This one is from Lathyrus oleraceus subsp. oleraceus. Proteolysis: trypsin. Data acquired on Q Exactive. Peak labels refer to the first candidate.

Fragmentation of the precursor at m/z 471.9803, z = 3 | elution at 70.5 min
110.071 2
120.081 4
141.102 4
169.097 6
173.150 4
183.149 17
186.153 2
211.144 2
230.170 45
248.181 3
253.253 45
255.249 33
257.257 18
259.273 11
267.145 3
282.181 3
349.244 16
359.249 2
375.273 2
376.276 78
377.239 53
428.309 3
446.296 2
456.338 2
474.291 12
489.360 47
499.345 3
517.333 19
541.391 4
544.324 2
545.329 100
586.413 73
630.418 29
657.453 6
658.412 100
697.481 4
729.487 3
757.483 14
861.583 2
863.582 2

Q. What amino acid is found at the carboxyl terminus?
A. K, that is, lysine.

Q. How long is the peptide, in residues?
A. Residues: 9.

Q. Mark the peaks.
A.
* 376.276 = y1
* 489.360 = y2
* 586.413 = y3
* 657.453 = y4
* 377.239 = b1
* 474.291 = b2
* 545.329 = b3
* 658.412 = b4
* 757.483 = b5
* 359.249 = y1-NH3
* 349.244 = a1
* 446.296 = a2
* 517.333 = a3
* 630.418 = a4
* 729.487 = a5
* 141.102 = PA-CO internal
* 169.097 = PA internal
* 183.149 = PI-CO internal
* 211.144 = PI internal
* 282.181 = PAL internal
* 120.081 = immonium F
* 230.170 = whole tag

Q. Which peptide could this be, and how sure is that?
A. [TMT6plex]-FPALVAPIK[TMT6plex] (near certain)

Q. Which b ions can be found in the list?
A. b1, b2, b3, b4 and b5.